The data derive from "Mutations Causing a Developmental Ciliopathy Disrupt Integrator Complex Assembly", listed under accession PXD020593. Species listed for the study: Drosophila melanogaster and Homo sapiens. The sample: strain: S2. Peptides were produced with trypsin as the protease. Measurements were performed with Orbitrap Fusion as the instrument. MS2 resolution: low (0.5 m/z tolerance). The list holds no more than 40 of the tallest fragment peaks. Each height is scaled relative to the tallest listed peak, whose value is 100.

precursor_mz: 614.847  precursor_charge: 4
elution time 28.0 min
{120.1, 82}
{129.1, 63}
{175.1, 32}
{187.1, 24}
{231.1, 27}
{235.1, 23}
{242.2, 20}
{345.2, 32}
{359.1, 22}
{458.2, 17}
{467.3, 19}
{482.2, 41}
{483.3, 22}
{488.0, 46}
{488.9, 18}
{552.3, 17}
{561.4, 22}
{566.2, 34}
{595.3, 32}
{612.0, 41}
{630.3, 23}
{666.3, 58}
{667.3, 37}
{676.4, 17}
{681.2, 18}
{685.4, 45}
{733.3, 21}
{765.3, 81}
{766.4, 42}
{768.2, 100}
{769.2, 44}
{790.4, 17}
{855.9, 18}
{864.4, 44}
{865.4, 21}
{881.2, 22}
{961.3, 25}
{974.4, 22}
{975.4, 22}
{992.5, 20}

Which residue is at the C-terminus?
Residue: arginine (R).

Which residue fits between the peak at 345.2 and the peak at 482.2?
For a gap of 137.0, the match is histidine (H), with residue mass 137.1.

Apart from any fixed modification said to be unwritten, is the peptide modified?
No, nothing to report.

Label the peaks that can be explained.
175.1 y1+ +R, 345.2 y3+ +AV, 482.2 y4+ +H, 595.3 y5+ +L, 666.3 y6+ +A, 765.3 y7+ +V, 864.4 y8+ +V, 992.5 y9+ +Q, 561.4 y10++ +E, 612.0 y11++ +T, 685.4 y12++ +F, 630.3 b5+, 974.4 b8+ +TQD, 488.0 b8++, 552.3 y10-H2O++, 676.4 y12-H2O++, 790.4 y14-H2O++, 242.2 b2+ or b4++, 120.1 immonium F, 766.4 y7+ isotope, 865.4 y8+ isotope

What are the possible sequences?
1. IKQLFTQDLFTEQVVALHAVR: 99%

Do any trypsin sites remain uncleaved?
Yes, 1: after K2.

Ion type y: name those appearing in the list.
y1, y3, y4, y5, y6, y7, y8, y9, y10, y11 and y12.

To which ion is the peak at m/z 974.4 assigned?
It is b8+ at m/z 974.4: the first 8 residues (IKQLFTQD), charge 1+.

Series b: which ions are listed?
b5 and b8.